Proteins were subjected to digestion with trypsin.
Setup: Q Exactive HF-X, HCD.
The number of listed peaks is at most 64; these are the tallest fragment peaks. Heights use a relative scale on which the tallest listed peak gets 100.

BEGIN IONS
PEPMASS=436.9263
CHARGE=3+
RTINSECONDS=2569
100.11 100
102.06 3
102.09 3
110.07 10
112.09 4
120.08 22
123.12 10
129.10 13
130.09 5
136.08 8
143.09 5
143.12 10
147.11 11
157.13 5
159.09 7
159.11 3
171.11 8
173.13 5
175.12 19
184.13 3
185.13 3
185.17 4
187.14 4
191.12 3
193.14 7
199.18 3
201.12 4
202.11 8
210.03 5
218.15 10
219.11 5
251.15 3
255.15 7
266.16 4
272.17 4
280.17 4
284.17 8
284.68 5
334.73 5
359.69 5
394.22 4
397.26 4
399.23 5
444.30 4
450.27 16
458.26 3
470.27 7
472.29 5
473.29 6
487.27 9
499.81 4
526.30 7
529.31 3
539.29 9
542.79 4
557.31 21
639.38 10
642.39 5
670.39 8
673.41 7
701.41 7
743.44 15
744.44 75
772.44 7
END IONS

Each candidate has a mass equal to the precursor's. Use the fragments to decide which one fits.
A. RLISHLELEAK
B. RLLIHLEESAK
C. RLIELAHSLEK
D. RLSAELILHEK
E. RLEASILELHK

It's E: RLEASILELHK.

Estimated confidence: 99%
Identified fragments: 102.06 immonium E; 110.07 immonium H; 112.09 immonium R-17; 129.10 y(1)-18; 130.09 y(1)-17; 147.11 y(1); 191.12 b(3)-18^2; 266.16 y(2)-18; 284.17 y(2); 397.26 y(3); 399.23 b(3); 470.27 b(4); 526.30 y(4); 529.31 a(5); 539.29 b(5)-18; 557.31 b(5); 639.38 y(5); 642.39 a(6); 670.39 b(6)